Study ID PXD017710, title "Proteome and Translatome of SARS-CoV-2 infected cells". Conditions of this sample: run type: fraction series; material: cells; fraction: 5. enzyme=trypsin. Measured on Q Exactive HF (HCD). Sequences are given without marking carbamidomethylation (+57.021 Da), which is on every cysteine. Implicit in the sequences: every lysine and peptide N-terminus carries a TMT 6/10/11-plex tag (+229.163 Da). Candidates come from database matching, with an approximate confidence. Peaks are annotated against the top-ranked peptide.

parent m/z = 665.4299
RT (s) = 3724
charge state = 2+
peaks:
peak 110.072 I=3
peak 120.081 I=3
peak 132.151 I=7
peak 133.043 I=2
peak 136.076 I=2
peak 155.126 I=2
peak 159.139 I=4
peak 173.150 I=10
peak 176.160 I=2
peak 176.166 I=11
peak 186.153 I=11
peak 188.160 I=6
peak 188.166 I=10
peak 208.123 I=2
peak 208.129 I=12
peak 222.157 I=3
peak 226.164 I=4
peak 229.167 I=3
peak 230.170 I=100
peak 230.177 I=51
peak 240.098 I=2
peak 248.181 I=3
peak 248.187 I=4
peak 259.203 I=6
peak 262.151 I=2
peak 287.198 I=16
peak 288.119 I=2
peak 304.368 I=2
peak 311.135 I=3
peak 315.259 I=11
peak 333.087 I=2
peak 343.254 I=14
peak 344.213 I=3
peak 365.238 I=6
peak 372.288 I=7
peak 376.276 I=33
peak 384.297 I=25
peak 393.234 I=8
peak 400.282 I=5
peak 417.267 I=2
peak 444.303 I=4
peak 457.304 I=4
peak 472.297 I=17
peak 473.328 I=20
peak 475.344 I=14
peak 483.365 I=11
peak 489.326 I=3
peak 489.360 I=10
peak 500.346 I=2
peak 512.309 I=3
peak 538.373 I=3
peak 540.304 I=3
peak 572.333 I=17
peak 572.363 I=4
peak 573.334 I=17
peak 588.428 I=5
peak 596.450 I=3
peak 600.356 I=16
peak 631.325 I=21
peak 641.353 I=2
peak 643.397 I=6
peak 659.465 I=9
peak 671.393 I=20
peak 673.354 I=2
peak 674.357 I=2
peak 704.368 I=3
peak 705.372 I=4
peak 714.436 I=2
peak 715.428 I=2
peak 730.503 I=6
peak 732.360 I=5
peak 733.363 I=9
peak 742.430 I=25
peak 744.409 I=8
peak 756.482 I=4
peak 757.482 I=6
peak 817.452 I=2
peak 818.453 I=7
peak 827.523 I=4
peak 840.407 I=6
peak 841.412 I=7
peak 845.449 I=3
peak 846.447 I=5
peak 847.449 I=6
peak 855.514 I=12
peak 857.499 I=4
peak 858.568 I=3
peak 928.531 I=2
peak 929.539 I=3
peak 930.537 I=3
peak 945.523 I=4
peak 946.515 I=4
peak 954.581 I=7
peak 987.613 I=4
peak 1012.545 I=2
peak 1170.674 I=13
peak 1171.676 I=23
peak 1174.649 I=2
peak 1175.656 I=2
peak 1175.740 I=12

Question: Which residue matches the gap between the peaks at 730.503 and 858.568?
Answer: Here the gap is 128.065, a match for glutamine (Q) with its residue mass of 128.059.

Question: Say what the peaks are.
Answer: 376.276 -> y1 | 475.344 -> y2 | 588.428 -> y3 | 659.465 -> y4 | 730.503 -> y5 | 858.568 -> y6 | 987.613 -> y7 | 343.254 -> b1 | 472.297 -> b2 | 600.356 -> b3 | 671.393 -> b4 | 742.430 -> b5 | 855.514 -> b6 | 954.581 -> b7 | 315.259 -> a1 | 444.303 -> a2 | 572.363 -> a3 | 643.397 -> a4 | 714.436 -> a5 | 827.523 -> a6 | 230.170 -> cleaved tag

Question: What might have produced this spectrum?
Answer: LEQAAIVK
Estimated probability: 0.99